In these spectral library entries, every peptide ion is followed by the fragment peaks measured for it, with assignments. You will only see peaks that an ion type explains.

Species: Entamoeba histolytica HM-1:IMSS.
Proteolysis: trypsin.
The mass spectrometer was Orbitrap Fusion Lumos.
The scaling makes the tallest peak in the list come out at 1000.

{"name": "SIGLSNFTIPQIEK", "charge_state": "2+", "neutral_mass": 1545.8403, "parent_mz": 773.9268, "mz": [171.11, 173.13, 183.15, 187.14, 201.12, 202.08, 211.14, 215.14, 226.12, 240.14, 242.15, 258.14, 276.16, 339.20, 389.24, 468.25, 614.35, 727.44, 828.48, 975.55, 1089.60, 1176.62, 1346.73], "ab": [70, 411, 45, 45, 205, 34, 73, 46, 112, 53, 36, 445, 49, 83, 99, 108, 1000, 84, 186, 119, 84, 176, 62], "ann": ["internal IG", "a2", "internal IP-CO", "internal TI-CO", "b2", "internal SN", "internal IP", "internal TI", "internal PQ", "b3-H2O", "internal QI", "b3", "y2", "internal IPQ", "y3", "internal PQIE", "y5", "y6", "y7", "y8", "y9", "y10", "y12"]}
Probability correct: 99%

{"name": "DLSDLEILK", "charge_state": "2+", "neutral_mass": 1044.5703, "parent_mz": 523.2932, "mz": [129.10, 147.11, 201.12, 229.12, 260.20, 316.15, 358.16, 373.28, 445.19, 615.41, 730.43, 817.47], "ab": [98, 121, 1000, 132, 98, 63, 55, 60, 169, 70, 59, 439], "ann": ["y1-H2O", "y1", "a2", "b2", "y2", "b3", "internal DLE", "y3", "internal SDLE", "y5", "y6", "y7"]}
Probability correct: 99%

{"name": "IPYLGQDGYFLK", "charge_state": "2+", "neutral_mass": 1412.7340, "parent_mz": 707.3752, "mz": [147.11, 183.15, 211.14, 233.13, 249.16, 260.20, 261.12, 277.15, 336.12, 368.16, 374.21, 407.26, 431.23, 487.29, 570.33, 627.35, 650.83, 674.31, 742.38, 844.42, 870.43, 927.46, 1007.48, 1040.54, 1154.55, 1203.61, 1300.65], "ab": [335, 333, 291, 956, 124, 173, 732, 56, 54, 47, 354, 183, 54, 66, 54, 262, 441, 69, 187, 58, 80, 1000, 57, 865, 78, 580, 199], "ann": ["y1", "a2", "b2", "internal PY-CO", "internal YL-CO", "y2", "internal PY", "internal YL", "internal DGY", "internal GYF", "b3", "y3", "internal PYLG", "b4", "y4", "y5", "y11²⁺", "internal PYLGQD", "y6", "b8", "y7", "y8", "b9", "y9", "b10", "y10", "y11"]}
Probability correct: 99%